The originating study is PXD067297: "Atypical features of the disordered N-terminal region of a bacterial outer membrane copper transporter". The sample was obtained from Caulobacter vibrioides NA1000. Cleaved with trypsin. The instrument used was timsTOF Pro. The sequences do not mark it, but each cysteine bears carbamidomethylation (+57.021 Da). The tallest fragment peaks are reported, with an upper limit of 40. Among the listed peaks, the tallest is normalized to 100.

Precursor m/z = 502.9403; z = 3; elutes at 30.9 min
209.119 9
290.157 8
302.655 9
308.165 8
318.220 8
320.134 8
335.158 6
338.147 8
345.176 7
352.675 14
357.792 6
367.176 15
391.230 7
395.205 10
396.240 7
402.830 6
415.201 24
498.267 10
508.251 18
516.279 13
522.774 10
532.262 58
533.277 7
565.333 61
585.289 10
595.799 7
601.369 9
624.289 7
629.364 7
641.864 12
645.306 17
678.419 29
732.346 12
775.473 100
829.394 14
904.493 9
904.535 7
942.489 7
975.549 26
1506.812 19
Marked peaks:
- y5, 565.33
- y6 +I, 678.42
- y7 +P, 775.47
- y9 +AE, 975.55
- y12++ +GIH, 641.86
- b4, 395.21
- b5 +H, 532.26
- b7 +AE, 732.35
- b8 +P, 829.39
- b8++, 415.20
- b9 +I, 942.49
- b11++ +TF, 595.80
- b6-H2O, 585.29
- p, 1506.81
- int. HAE-H2O, 320.13
- int. HAE, 338.15
- int. PITFG, 516.28
- int. PITFGL, 629.36
Best match: SHGIHAEPITFGLK
Chance of being right: 99%
Other candidates: none close
Modifications: none
Formula: C69H107N19O19
Explained intensity: 68%
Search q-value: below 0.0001
Neutral mass: 1505.799 Da